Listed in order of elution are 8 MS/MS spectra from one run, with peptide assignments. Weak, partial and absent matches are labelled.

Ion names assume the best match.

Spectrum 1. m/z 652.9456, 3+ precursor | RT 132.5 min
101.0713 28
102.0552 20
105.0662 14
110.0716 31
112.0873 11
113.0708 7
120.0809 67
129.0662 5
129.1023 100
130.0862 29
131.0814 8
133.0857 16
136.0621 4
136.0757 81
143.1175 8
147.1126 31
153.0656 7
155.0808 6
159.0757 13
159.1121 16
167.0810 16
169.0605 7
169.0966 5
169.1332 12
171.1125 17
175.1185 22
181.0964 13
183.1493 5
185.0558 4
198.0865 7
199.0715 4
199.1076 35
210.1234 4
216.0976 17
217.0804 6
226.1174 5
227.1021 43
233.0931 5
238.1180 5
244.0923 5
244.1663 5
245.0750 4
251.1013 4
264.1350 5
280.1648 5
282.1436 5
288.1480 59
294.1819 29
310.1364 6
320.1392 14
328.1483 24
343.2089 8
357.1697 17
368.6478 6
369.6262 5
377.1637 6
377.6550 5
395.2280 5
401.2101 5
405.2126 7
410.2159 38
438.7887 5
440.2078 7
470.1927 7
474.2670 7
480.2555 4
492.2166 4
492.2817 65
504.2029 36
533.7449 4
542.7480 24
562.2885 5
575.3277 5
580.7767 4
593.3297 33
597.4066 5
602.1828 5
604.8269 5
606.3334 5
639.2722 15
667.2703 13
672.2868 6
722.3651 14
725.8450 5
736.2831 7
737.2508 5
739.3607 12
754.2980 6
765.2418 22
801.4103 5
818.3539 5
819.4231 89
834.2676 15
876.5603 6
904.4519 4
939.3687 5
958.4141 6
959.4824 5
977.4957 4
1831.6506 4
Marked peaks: 147.11 is y1 +K, 294.18 is y2 +F, 395.23 is y3 +T, 492.28 is y4 +P, 593.33 is y5 +T, 722.37 is y6 +E, 819.42 is y7 +P, 410.22 is y7(2+), 977.50 is y9 +GT, 288.15 is b2 +RM, 602.18 is b4 +S(+79.97)M(+15.99), 765.24 is b5 +Y, 129.10 is y1-H2O, 130.09 is y1-NH3, 474.27 is y4-H2O, 801.41 is y7-H2O, 401.21 is y7-H2O(2+), 959.48 is y9-H2O, 357.17 is b3-H3PO4, 504.20 is b4-H3PO4, 667.27 is b5-H3PO4, 754.30 is b6-H3PO4, 834.27 is b6-H2O, 377.66 is b6-H3PO4(2+), 470.19 is b8-H3PO4(2+), 737.25 is a5, 131.08 is int. GT-CO, 159.08 is int. GT, 171.11 is int. TP-CO, 181.10 is int. TP-H2O, 198.09 is int. SQ-H2O, 199.11 is int. TP, 216.10 is int. SQ, 227.10 is int. PE, 233.09 is int. YS-H2O, 251.10 is int. YS, 328.15 is int. TPE, 101.07 is imm(Q), 102.06 is imm(E), 112.09 is imm(R-NH3), 120.08 is imm(F), 136.08 is imm(Y)
Leading candidate: RMS(+79.97)M(+15.99)YSQGTPETPTFK - 0.98
Calculated monoisotopic mass: 1955.8159 Da
Error: -0.4 ppm

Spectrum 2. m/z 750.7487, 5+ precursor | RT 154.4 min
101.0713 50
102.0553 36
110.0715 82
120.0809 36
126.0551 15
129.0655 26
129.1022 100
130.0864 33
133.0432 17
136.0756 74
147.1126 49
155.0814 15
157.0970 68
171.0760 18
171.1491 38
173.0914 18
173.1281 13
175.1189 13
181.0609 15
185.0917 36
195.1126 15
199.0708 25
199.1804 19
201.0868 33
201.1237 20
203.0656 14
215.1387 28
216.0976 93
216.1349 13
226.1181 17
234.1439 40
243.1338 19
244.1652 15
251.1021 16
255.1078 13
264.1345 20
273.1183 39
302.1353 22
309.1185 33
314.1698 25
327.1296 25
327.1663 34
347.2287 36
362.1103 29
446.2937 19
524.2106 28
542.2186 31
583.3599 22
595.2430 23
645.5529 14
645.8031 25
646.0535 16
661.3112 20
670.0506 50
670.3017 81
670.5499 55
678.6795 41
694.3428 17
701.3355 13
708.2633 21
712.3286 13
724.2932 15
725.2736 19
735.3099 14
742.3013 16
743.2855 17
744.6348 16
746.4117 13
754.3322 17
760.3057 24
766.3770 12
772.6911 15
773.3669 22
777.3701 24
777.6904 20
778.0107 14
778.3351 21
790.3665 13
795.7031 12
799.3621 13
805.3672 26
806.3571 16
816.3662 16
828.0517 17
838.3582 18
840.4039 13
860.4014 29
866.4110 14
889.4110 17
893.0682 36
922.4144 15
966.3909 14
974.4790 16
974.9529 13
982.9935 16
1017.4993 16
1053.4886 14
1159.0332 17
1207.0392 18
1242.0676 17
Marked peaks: 147.11 is y1 +K, 234.14 is y2 +S, 347.23 is y3 +I, 446.29 is y4 +V, 583.36 is y5 +H, 746.41 is y6 +Y, 701.34 is y12(2+), 772.69 is y20(3+), 866.41 is y23(3+) +PPS, 760.31 is b7, 129.10 is y1-H2O, 130.09 is y1-NH3, 216.13 is y2-H2O, 215.14 is y4-NH3(2+), 1242.07 is y22-NH3(2+), 199.07 is b2-H2O, 327.13 is b3-H2O, 542.22 is b5-H2O, 742.30 is b7-H2O, 743.29 is b7-NH3, 102.06 is a1, 302.14 is int. TAE, 314.17 is int. AEI, 362.11 is int. S(+79.97)PP, 101.07 is imm(Q), 110.07 is imm(H), 133.04 is imm(C(cam)), 136.08 is imm(Y)
Leading candidate: ESQNTAEIIS(+79.97)PPSPDRPPHSQTSGSC(+57.02)YYHVISK - 0.60 / ESQNTAEIISPPS(+79.97)PDRPPHSQTSGSC(+57.02)YYHVISK - 0.20

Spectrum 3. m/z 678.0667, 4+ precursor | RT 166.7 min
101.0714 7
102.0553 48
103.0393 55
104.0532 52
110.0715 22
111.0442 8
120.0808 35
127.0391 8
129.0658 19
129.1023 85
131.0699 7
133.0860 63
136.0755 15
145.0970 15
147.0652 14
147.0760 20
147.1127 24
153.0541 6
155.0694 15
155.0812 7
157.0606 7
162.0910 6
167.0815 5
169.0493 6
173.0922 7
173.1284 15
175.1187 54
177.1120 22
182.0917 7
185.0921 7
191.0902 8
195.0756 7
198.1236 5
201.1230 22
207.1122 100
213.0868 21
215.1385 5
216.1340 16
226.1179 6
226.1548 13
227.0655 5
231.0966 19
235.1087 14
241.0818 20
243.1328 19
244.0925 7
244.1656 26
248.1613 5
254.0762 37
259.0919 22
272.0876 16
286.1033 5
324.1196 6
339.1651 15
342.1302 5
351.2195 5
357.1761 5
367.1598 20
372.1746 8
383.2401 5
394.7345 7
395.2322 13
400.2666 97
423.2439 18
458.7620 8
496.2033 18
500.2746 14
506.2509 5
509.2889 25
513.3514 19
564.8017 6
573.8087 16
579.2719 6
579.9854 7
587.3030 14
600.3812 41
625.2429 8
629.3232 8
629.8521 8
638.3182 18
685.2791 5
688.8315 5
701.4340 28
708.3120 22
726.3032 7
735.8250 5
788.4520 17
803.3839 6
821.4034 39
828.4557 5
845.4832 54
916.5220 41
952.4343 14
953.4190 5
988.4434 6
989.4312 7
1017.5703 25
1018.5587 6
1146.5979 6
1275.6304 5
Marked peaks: 175.12 is y1 +R, 400.27 is y3 +PK, 513.35 is y4 +I, 600.38 is y5 +S, 701.43 is y6 +T, 351.22 is y6(2+), 788.45 is y7 +S, 394.73 is y7(2+), 845.48 is y8 +G, 423.24 is y8(2+), 916.52 is y9 +A, 458.76 is y9(2+), 1017.57 is y10 +T, 509.29 is y10(2+), 1146.60 is y11 +E, 573.81 is y11(2+), 1275.63 is y12 +E, 638.32 is y12(2+), 235.11 is b2 +SF, 579.27 is b5 +SKE, 708.31 is b6 +E, 821.40 is b7 +L, 952.43 is b8 +M, 383.24 is y3-NH3, 828.46 is y8-NH3, 500.27 is y10-H2O(2+), 564.80 is y11-H2O(2+), 629.32 is y12-H2O(2+), 803.38 is b7-H2O, 207.11 is a2, 101.07 is int. AG-CO, 129.07 is int. AG, 145.10 is int. TA-CO, 155.08 is int. TA-H2O, 173.09 is int. TA, 173.13 is int. SI-CO, 198.12 is int. SK-H2O, 201.12 is int. SI, 213.09 is int. ET-H2O, 215.14 is int. EL-CO, 216.13 is int. SK, 226.15 is int. PK, 231.10 is int. ET, 241.08 is int. EE-H2O, 243.13 is int. EL, 259.09 is int. EE, 372.17 is int. EEL, 102.06 is imm(E), 104.05 is imm(M), 120.08 is imm(F)
Leading candidate: SFSKEELMSS(+79.97)DLEETAGSTSIPKR - 0.55 / SFSKEELMS(+79.97)SDLEETAGSTSIPKR - 0.40

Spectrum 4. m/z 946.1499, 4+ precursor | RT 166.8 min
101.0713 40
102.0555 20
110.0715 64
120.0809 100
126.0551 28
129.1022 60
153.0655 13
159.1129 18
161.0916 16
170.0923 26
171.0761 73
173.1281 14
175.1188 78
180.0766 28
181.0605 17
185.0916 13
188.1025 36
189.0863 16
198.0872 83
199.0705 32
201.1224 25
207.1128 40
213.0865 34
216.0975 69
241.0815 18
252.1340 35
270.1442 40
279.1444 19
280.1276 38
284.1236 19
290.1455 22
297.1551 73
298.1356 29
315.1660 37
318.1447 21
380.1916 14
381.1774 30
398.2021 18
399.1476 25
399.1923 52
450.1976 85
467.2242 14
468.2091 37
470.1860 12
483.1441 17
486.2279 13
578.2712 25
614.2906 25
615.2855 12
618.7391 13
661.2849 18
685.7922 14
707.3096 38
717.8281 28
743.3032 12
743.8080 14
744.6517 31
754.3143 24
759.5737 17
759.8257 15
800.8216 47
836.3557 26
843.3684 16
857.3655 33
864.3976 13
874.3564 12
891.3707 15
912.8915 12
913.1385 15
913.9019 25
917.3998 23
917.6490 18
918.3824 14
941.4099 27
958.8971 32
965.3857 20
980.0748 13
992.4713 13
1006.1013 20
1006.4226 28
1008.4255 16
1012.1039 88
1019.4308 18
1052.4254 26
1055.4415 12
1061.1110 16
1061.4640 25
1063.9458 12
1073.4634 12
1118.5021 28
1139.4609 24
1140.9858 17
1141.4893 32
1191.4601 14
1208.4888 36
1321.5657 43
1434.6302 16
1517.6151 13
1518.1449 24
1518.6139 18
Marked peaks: 175.12 is y1 +R, 290.15 is y2 +D, 578.27 is y4 +C(+57.02)K, 707.31 is y5 +E, 836.36 is y6 +E, 1052.43 is y8 +SE, 1139.46 is y9 +S, 216.10 is b2 +QS, 315.17 is b3 +V, 1208.49 is y10-H3PO4, 1321.57 is y11-H3PO4, 661.28 is y11-H3PO4(2+), 717.83 is y12-H3PO4(2+), 958.90 is y16-H3PO4(2+), 1008.43 is y17-H3PO4(2+), 1140.99 is y19-H3PO4(2+), 198.09 is b2-H2O, 199.07 is b2-NH3, 297.16 is b3-H2O, 298.14 is b3-NH3, 398.20 is b4-H2O, 101.07 is a1, 188.10 is a2, 284.12 is int. PDA, 399.15 is int. PDAD, 470.19 is int. PDADA, 483.14 is int. HDDD, 102.06 is imm(E), 110.07 is imm(H), 120.08 is imm(F), 1141.49 is y19-H3PO4(2+) isotope
Leading candidate: QSVTSFPDADAFHHQVHDDDLLS(+79.97)SSEEEC(+57.02)KDR - 0.90 / QSVTSFPDADAFHHQVHDDDLLSS(+79.97)SEEEC(+57.02)KDR - 0.05
Calculated monoisotopic mass: 3780.5635 Da
Error: +1.8 ppm

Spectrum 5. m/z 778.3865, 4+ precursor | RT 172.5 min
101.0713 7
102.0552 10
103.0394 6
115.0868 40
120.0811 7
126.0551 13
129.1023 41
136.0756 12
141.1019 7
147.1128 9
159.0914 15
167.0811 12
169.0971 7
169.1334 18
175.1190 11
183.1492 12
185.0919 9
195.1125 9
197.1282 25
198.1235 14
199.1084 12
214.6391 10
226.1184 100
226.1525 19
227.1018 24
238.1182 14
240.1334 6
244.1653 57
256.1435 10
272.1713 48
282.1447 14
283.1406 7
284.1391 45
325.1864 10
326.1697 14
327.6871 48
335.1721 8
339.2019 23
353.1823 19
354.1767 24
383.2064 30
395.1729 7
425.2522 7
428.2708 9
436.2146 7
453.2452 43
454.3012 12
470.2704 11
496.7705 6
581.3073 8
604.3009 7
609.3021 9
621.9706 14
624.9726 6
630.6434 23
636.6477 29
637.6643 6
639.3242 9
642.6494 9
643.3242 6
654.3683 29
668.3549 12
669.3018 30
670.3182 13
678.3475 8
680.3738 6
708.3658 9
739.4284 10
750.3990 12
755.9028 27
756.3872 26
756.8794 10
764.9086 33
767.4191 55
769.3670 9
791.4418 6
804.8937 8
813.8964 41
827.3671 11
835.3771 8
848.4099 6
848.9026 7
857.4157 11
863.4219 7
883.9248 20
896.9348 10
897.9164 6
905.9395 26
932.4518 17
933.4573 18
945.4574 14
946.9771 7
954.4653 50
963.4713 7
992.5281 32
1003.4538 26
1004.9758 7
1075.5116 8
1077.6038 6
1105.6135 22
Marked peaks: 175.12 is y1 +R, 272.17 is y2 +P, 428.27 is y3 +R, 214.64 is y3(2+), 654.37 is y5 +PE, 327.69 is y5(2+), 609.30 is y10(2+), 827.37 is y14(2+), 1003.45 is y18(2+), 669.30 is y18(3+), 668.35 is b6, 767.42 is b7 +V, 992.53 is b9 +PQ, 496.77 is b9(2+), 1105.61 is b10 +L, 813.90 is y15-H3PO4(2+), 857.42 is y16-H3PO4(2+), 905.94 is y17-H3PO4(2+), 954.47 is y18-H3PO4(2+), 326.17 is b6-NH3(2+), 750.40 is b7-NH3, 739.43 is a7, 240.13 is int. APA, 282.14 is int. PPS, 283.14 is int. PQG, 325.19 is int. VPQ, 339.20 is int. PQL, 353.18 is int. PPSA, 354.18 is int. PQGA, 383.21 is int. PER, 453.25 is int. PQGAV, 101.07 is imm(Q), 102.06 is imm(E), 159.09 is imm(W)
Leading candidate: KWPQGAVPQLPPSAPATS(+79.97)EMTTTPERPR - 0.40 / KWPQGAVPQLPPSAPAT(+79.97)SEMTTTPERPR - 0.35 / KWPQGAVPQLPPSAPATSEMTTT(+79.97)PERPR - 0.05

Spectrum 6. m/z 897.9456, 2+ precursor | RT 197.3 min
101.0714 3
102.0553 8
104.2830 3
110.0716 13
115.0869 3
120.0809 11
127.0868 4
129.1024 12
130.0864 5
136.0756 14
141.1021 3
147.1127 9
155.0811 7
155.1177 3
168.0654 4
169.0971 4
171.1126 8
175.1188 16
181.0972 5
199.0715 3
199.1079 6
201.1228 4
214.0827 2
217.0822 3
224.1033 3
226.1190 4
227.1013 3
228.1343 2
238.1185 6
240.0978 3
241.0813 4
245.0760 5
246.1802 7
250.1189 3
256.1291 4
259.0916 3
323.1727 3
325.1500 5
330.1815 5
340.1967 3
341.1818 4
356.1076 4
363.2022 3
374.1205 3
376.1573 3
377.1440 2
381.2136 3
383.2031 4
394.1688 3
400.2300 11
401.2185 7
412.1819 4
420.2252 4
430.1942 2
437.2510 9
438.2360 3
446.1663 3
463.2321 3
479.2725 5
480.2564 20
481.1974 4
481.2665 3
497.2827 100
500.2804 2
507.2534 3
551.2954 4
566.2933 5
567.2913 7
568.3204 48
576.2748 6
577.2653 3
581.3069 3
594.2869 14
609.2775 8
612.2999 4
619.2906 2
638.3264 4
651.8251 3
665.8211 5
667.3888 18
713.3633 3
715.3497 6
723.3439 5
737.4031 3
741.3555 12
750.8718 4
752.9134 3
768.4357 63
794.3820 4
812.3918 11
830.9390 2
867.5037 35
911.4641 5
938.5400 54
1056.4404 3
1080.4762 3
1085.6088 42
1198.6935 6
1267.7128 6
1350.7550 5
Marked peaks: 175.12 is y1 +R, 400.23 is y4 +PGA, 497.28 is y5 +P, 568.32 is y6 +A, 667.39 is y7 +V, 768.44 is y8 +T, 867.50 is y9 +V, 938.54 is y10 +A, 1085.61 is y11 +F, 1198.69 is y12 +L, 430.19 is b5, 383.20 is y4-NH3, 480.26 is y5-NH3, 551.30 is y6-NH3, 1267.71 is y13-H3PO4, 214.08 is b3-H2O, 412.18 is b5-H2O, 612.30 is b7-H3PO4, 127.09 is int. GP-CO, 141.10 is int. AP-CO, 155.08 is int. GP, 169.10 is int. AP, 171.11 is int. AV, 181.10 is int. PT-H2O, 199.11 is int. PT, 201.12 is int. VT, 226.12 is int. PGA, 238.12 is int. GPT-H2O, 256.13 is int. GPT, 323.17 is int. APPG, 120.08 is imm(F)
Leading candidate: SSGPTS(+79.97)LFAVTVAPPGAR - 0.95
Calculated monoisotopic mass: 1793.8713 Da
Error: +3.0 ppm

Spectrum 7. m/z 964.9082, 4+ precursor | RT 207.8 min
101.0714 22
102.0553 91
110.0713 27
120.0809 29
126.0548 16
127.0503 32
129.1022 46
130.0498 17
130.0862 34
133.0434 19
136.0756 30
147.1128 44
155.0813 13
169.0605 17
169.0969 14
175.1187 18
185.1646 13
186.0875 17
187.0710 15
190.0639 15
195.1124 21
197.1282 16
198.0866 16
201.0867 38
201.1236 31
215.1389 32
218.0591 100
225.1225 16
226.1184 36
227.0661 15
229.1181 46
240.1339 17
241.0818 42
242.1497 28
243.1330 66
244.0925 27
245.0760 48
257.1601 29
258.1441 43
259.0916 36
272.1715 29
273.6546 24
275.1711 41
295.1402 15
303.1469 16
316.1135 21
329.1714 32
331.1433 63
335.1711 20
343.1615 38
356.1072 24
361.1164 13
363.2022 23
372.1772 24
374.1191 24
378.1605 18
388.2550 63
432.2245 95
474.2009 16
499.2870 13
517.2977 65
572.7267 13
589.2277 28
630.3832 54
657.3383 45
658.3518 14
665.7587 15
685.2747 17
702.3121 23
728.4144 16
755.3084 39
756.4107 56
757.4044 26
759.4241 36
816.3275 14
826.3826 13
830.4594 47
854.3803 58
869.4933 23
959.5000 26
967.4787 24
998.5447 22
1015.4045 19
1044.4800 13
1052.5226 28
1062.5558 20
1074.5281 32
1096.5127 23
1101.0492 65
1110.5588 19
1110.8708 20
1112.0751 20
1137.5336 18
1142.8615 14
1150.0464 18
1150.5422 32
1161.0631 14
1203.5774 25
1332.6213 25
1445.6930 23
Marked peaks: 147.11 is y1 +K, 275.17 is y2 +Q, 388.26 is y3 +L, 517.30 is y4 +E, 630.38 is y5 +L, 759.42 is y6 +E, 830.46 is y7 +A, 959.50 is y8 +E, 1074.53 is y9 +D, 1203.58 is y10 +E, 1332.62 is y11 +E, 1445.69 is y12 +L, 229.12 is b2 +VE, 343.16 is b3 +N, 474.20 is b4 +M, 589.23 is b5 +D, 702.31 is b6 +I, 129.10 is y1-H2O, 130.09 is y1-NH3, 257.16 is y2-H2O, 258.14 is y2-NH3, 499.29 is y4-H2O, 1015.40 is b9-H3PO4, 201.12 is a2, 186.09 is int. GGA, 226.12 is int. GAP, 244.09 is int. EGG, 316.11 is int. EEG, 356.11 is int. DEE-H2O, 361.12 is int. NMD, 372.18 is int. LEE, 374.12 is int. DEE, 101.07 is imm(Q), 102.06 is imm(E)
Leading candidate: VENMDIS(+79.97)DEEEGGAPPP(+15.99)GS(+79.97)PQVLEEDEAELELQK - 0.80 / VENMDIS(+79.97)DEEEGGAPPPGS(+79.97)P(+15.99)QVLEEDEAELELQK - 0.05 / VENMDIS(+79.97)DEEEGGAP(+15.99)PPGS(+79.97)PQVLEEDEAELELQK - 0.05 / VENMDIS(+79.97)DEEEGGAPP(+15.99)PGS(+79.97)PQVLEEDEAELELQK - 0.05

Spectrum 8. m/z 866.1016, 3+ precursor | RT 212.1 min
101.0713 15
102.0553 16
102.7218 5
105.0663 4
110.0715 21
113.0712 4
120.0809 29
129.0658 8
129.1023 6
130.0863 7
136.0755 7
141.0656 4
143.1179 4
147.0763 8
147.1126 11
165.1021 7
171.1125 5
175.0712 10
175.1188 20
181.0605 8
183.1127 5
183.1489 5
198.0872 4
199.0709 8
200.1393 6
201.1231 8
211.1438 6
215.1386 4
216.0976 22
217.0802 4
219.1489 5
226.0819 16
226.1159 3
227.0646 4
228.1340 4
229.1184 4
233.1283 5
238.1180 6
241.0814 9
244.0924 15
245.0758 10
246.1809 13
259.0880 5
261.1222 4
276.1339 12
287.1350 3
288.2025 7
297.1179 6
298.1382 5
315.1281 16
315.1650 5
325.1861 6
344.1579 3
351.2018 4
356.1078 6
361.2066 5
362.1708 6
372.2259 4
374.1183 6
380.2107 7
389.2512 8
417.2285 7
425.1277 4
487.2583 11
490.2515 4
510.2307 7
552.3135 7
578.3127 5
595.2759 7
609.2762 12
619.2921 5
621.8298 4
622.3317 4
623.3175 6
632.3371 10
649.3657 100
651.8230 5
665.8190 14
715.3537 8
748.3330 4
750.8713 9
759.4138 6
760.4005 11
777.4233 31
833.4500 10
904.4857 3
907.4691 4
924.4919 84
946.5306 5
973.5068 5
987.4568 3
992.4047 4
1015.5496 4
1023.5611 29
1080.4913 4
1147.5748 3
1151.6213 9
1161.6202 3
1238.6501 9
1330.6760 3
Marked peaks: 175.12 is y1 +R, 288.20 is y2 +L, 389.25 is y3 +T, 552.31 is y4 +Y, 649.37 is y5 +P, 325.19 is y5(2+), 777.42 is y6 +Q, 924.49 is y7 +F, 1023.56 is y8 +V, 1151.62 is y9 +Q, 1238.65 is y10 +S, 175.07 is b2 +SS, 372.23 is y3-NH3, 632.34 is y5-NH3, 759.41 is y6-H2O, 760.40 is y6-NH3, 380.21 is y6-H2O(2+), 907.47 is y7-NH3, 244.09 is b3-H2O, 315.13 is b4-H2O, 1147.57 is b12-H3PO4, 147.08 is a2, 143.12 is int. GL-CO, 171.11 is int. GL, 183.11 is int. LS-H2O, 183.15 is int. PL-CO, 198.09 is int. SQ-H2O, 200.14 is int. QV-CO, 201.12 is int. LS, 211.14 is int. PL, 215.14 is int. TL, 216.10 is int. SQ, 228.13 is int. QV, 229.12 is int. DL, 233.13 is int. PY-CO, 261.12 is int. PY, 276.13 is int. FQ, 315.17 is int. SQV, 344.16 is int. PYT-H2O, 362.17 is int. PYT, 101.07 is imm(Q), 110.07 is imm(H), 120.08 is imm(F), 136.08 is imm(Y)
Leading candidate: SSSAPLIHGLS(+79.97)DLSQVFQPYTLR - 0.70 / SSS(+79.97)APLIHGLSDLSQVFQPYTLR - 0.20

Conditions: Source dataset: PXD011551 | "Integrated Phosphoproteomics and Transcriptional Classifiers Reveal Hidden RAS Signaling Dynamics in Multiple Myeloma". The sample was sourced from Homo sapiens. Recorded for this sample: health: multiple myeloma; strain: AMO-1; extract: phosphopeptide enrichment (Fe3+-IMAC). Proteolytic enzyme: trypsin. Note that the data were acquired on Q Exactive Plus with HCD fragmentation.